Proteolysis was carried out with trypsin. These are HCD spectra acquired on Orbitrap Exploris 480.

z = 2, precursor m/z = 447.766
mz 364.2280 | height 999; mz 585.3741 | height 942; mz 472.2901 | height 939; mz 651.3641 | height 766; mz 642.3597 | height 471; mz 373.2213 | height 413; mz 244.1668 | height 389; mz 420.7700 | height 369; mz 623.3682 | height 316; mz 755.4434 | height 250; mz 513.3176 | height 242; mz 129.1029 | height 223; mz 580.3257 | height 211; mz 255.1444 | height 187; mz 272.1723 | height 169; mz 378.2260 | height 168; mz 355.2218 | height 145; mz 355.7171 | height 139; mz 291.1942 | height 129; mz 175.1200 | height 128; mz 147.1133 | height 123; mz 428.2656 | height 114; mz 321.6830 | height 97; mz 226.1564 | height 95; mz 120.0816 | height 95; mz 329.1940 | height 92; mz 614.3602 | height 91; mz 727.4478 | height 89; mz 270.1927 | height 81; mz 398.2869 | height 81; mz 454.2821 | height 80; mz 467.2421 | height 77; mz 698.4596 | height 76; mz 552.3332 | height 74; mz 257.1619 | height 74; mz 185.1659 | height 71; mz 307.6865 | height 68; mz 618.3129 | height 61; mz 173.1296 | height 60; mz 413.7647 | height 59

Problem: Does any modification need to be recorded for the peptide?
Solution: No.

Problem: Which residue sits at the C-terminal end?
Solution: Lysine (K).

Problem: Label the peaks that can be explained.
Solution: y1 147.1133, y2 244.1668, b3 467.2421, b4 580.3257, b5 651.3641, y1-H2O 129.1029, y2-H2O 226.1564, a4 552.3332, a5 623.3682, Imm-F 120.0816

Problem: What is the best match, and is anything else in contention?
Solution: RYFLAPK, probability 95%
Another precursor seems to contribute: RLKDEILVTPR/3 at m/z 447.28, with y1 175.1200, b2 270.1927, y2 272.1723, y3 373.2213, b3 398.2869, y4 472.2901, b4 513.3176, y5 585.3741, b5 642.3597, y6 698.4596, b6 755.4434